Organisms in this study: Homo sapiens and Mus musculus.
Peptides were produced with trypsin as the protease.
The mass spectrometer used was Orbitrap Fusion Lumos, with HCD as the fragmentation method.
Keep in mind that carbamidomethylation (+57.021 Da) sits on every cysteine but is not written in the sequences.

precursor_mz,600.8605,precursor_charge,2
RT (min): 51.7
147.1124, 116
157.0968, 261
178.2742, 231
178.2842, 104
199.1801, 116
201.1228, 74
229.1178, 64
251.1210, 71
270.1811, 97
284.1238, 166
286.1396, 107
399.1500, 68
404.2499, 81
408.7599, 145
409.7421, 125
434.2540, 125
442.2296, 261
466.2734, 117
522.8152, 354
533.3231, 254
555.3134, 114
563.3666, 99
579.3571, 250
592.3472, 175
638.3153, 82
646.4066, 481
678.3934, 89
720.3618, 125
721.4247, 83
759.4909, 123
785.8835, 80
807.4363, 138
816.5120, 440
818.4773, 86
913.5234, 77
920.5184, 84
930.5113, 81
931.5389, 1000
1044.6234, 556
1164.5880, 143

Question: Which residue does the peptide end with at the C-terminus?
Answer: Lysine, written K.

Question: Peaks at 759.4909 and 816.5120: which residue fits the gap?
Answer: Peak-to-peak difference 57.0211; matches glycine (G), residue mass 57.0215.

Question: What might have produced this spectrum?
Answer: [+43.0058]-IIDGLLVMRK (85%) or none of these (15%)

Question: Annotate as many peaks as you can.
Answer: y(1) (147.11), b(1) (157.10), internal ID-CO (201.12), internal ID (229.12), b(2) (270.18), internal IDG (286.14), y(7)^2 (408.76), y(3) (434.25), b(4) (442.23), y(8)^2 (466.27), y(9)^2 (522.82), y(4) (533.32), b(5) (555.31), precursor-NH3^2 (592.35), y(5) (646.41), y(6) (759.49), y(7) (816.51), y(8)-H2O (913.52), y(8) (931.54), y(9) (1044.62)

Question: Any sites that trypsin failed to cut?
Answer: Total missed: 1 (after R9).

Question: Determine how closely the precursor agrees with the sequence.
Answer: Theoretical m/z = 600.8603, thus error = +0.4 ppm.

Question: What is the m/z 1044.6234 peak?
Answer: Ion y(9) is the peak at m/z 1044.6234: the last 9 residues (IDGLLVMRK), charge 1+.